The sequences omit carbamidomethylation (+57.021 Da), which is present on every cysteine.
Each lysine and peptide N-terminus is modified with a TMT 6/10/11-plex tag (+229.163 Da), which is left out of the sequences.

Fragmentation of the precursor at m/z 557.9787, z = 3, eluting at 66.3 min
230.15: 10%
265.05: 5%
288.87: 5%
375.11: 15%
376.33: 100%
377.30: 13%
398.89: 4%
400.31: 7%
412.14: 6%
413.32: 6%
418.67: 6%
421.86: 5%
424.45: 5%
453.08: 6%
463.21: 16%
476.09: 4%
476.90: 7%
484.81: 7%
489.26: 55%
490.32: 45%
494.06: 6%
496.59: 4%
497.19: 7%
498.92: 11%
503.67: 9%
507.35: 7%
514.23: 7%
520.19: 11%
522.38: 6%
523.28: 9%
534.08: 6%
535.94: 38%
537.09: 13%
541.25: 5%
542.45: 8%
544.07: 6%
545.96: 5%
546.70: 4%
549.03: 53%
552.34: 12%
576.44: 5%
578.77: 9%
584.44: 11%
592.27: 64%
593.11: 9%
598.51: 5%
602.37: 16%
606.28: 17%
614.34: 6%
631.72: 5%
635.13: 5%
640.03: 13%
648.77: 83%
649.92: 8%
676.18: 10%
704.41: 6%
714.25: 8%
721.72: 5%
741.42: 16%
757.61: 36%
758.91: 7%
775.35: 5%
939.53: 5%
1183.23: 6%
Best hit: M(ox)DALSCFLIK - 99%
Theoretical neutral mass: 1670.9141 Da
Precursor mass error: +0.1 ppm
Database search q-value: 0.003
Source protein: Protein TANC1 (TANC1, Q9C0D5)
Protein positions: 795-804
Order not fixed by the main ion series: M1-L4, S5-C6
Annotation:
m/z 375.11: y4++
m/z 376.33: y1
m/z 377.30: y1 iso1
m/z 489.26: y2
m/z 498.92: y6++
m/z 535.94: b7++
m/z 552.34: precursor-H2O+++
m/z 584.44: y3-H2O
m/z 592.27: b8++
m/z 602.37: y3
m/z 640.03: b9-H2O++ or y9-NH3++
m/z 648.77: b9++ or y9++
m/z 676.18: b4

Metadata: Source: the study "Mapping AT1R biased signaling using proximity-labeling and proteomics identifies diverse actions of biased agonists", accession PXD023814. Source species: Homo sapiens. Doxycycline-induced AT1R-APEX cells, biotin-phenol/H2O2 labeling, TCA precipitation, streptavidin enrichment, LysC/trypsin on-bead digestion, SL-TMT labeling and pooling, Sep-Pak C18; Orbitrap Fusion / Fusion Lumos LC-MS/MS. Sample details: material: cells (streptavidin-enriched proximity-labeled proteins); genotype: doxycycline-inducible AT1R-APEX overexpression; extract: biotin-streptavidin enrichment; method: TMT multiplexed labeling, Orbitrap. The protease used was trypsin. Ions fragmented via CID. Fragment masses are of low resolution, good to about 0.5 m/z.